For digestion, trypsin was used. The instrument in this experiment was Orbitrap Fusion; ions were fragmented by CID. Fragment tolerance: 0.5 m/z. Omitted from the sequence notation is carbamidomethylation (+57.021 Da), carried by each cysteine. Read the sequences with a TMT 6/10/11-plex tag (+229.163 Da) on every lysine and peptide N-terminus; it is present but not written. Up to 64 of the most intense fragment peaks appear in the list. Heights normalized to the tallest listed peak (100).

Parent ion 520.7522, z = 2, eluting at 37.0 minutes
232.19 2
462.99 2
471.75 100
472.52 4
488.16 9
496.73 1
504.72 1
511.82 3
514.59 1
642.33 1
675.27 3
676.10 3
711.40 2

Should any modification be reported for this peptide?
Yes. Modification(s): phosphorylation on S5.

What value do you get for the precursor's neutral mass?
Neutral mass: 1039.490 Da; formula: (m/z − 1.00728) × 2.

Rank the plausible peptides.
SLPDS[Phospho]GR, 90%

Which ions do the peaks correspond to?
y(2) 232.19, precursor-H3PO4^2+ 471.75, precursor-H2O^2+ 511.82, b(4) 642.33, b(5)-H3PO4 711.40